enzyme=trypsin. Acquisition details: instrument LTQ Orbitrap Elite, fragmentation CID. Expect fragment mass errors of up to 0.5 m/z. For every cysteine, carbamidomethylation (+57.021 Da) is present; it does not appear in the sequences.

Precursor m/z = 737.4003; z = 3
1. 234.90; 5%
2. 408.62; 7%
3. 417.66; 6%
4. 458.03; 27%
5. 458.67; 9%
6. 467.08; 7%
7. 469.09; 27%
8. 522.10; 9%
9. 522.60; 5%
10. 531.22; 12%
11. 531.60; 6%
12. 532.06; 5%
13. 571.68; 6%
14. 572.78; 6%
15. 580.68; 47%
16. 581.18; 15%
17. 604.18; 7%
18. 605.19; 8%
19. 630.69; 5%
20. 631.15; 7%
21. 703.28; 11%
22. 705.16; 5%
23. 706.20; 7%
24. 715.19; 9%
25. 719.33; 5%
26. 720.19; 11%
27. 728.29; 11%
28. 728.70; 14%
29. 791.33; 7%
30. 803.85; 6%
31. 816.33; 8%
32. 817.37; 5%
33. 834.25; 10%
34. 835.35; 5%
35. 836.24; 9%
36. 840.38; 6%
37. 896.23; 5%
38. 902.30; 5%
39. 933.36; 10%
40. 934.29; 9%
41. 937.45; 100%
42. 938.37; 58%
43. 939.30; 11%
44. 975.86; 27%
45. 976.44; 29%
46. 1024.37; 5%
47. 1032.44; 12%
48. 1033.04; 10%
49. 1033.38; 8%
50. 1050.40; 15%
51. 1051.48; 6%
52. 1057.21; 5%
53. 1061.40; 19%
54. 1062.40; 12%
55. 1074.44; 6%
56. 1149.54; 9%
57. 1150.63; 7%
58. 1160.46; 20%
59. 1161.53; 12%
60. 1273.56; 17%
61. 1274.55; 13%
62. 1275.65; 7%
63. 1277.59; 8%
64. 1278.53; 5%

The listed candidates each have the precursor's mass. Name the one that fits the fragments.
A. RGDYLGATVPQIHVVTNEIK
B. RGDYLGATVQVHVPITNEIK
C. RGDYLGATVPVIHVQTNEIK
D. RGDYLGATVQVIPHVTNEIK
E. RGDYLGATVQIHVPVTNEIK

Answer D: RGDYLGATVQVIPHVTNEIK.

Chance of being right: 99%
Peak annotations: 417.66 (b8++); 467.08 (b9++); 469.09 (y8++); 522.10 (b10-H2O++); 531.22 (b10++); 571.68 (b11-H2O++); 580.68 (b11++); 604.18 (y5); 605.19 (b5); 703.28 (y6); 715.19 (b7-H2O); 816.33 (b8-H2O); 817.37 (b8-H2O M+1); 834.25 (b8); 835.35 (b8 M+1); 840.38 (y7); 933.36 (b9); 937.45 (y8); 938.37 (y8 M+1); 976.44 (b18++); 1033.04 (b19++); 1050.40 (y9); 1051.48 (y9 M+1); 1061.40 (b10); 1062.40 (b10 M+1); 1149.54 (y10); 1150.63 (y10 M+1); 1160.46 (b11); 1161.53 (b11 M+1); 1273.56 (b12); 1274.55 (b12 M+1); 1277.59 (y11); 1278.53 (y11 M+1)